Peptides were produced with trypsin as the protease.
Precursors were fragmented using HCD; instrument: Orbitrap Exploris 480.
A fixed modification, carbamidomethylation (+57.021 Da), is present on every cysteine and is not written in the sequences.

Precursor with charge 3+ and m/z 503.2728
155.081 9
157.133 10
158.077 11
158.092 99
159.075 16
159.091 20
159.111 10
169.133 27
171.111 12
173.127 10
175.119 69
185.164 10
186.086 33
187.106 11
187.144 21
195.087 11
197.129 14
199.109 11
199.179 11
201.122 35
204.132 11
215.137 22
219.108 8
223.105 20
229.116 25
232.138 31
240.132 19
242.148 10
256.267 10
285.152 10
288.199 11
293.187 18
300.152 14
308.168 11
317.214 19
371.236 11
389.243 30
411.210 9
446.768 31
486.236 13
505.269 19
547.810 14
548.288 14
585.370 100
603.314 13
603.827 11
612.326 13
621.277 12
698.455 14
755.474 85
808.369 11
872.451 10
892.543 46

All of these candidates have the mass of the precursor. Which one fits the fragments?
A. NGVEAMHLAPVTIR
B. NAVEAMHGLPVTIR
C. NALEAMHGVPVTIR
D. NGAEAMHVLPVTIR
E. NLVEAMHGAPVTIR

Option B.

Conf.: 0.99
Labelled peaks:
158.092 → a2
169.133 → internal-PV-CO
171.111 → internal-AV
173.127 → internal-VT-CO
175.119 → y1
186.086 → b2
187.144 → internal-TI-CO
195.087 → internal-HG
197.129 → internal-PV
201.122 → internal-VT
215.137 → internal-TI
229.116 → internal-VE
285.152 → b3
288.199 → y2
293.187 → y5^2
300.152 → internal-AVE
308.168 → internal-HGL
371.236 → y3-H2O
389.243 → y3
446.768 → y8^2
547.810 → y10^2
585.370 → y5
603.314 → y11-H2O^2
603.827 → y11-NH3^2
612.326 → y11^2
698.455 → y6
755.474 → y7
892.543 → y8